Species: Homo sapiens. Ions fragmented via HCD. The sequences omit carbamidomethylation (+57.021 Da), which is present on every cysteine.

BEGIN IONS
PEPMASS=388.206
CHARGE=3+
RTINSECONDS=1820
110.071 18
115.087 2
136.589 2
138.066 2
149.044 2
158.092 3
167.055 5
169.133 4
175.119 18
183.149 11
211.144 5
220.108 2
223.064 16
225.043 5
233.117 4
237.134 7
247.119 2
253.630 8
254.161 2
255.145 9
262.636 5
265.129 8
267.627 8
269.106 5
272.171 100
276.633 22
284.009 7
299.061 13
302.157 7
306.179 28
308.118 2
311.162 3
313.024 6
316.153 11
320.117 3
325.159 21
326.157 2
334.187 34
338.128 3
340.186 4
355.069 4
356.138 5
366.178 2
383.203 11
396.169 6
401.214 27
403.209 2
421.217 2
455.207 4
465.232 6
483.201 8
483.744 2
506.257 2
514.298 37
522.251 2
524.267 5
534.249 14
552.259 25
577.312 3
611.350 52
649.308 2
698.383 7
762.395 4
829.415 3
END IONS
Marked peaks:
272.171,y2
611.350,y5
514.298,y4
334.187,b3
306.179,y5^2+
401.214,y3
552.259,b5
276.633,b5^2+
325.159,b6^2+
110.071,immonium H
175.119,y1
534.249,b5-H2O
183.149,int. PL-CO
316.153,b6-H2O^2+
383.203,y3-H2O
255.145,y2-NH3
267.627,b5-H2O^2+
698.383,y6
237.134,int. VH
269.106,int. HM
356.138,int. HMS
524.267,a5
211.144,int. PL
762.395,b7
233.117,b4^2+
340.186,int. PLE
455.207,int. VHMS
169.133,a2
338.128,int. HMS-H2O
829.415,y7
158.092,y1-NH3
649.308,b6
254.161,y2-H2O
483.744,y8^2+
136.589,y2^2+
Best match: PVHMSPLEPR - 99%
PTMs: none
Backbone bonds with an ion: 8 of 9
Protein match: Neural proliferation differentiation and control protein 1 (NPDC1, Q9NQX5)
Position in protein: 167-176
Taxon: Homo sapiens
Neutral mass: 1161.596 Da
Order taken from the database: P1-V2